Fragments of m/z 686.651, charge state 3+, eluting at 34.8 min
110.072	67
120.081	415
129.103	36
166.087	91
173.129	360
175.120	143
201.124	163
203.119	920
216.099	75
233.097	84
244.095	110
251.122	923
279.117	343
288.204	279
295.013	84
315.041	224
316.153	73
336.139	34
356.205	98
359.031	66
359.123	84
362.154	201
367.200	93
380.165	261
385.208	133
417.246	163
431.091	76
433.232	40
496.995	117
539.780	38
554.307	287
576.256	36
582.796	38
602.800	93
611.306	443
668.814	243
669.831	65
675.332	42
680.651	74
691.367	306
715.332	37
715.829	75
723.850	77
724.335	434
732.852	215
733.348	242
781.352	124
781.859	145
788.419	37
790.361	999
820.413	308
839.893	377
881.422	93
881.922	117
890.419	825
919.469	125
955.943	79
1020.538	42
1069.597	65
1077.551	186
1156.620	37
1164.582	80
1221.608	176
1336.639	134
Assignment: FMTVDQDGSGTVEHHELR [firm]
Mods: none | Chemical formula: C86H132N26O31S | Calculated monoisotopic mass: 2056.9273 Da | Intensity explained: 81% | Bond coverage: 17 of 17 | Species: Homo sapiens | Measured neutral mass: 2056.931 Da | Stretches of unproven order: none
Matched peaks:
- 790.361: y14²⁺
- 251.122: a2
- 890.419: y16²⁺
- 611.306: y11²⁺
- 724.335: y13-NH3²⁺
- 120.081: imm. F
- 839.893: y15²⁺
- 173.129: int(TV-CO)
- 279.117: b2
- 820.413: y6
- 691.367: y5
- 554.307: y4
- 288.204: y2
- 380.165: b3
- 668.814: y12²⁺
- 733.348: y13²⁺ M+1
- 732.852: y13²⁺
- 362.154: b3-H2O
- 1077.551: y9
- 1221.608: y11
- 201.124: int(TV)
- 417.246: y3
- 781.859: y14-NH3²⁺
- 175.120: y1
- 1336.639: y12
- 919.469: y7
- 781.352: y14-H2O²⁺
- 881.922: y16-NH3²⁺
- 244.095: int(DQ)
- 881.422: y16-H2O²⁺
- 602.800: y11-NH3²⁺
- 359.123: int(DQD)
- 233.097: int(MT)
- 1164.582: y10
- 955.943: y17²⁺
- 723.850: y13-H2O²⁺
- 216.099: int(DQ-CO)
- 680.651: precursor-H2O³⁺
- 316.153: int(TVD)
- 110.072: imm. H
- 1020.538: y8
- 582.796: y10²⁺
- 576.256: b5-H2O

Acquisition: The sample analysed here came from Homo sapiens. Fragmented using HCD.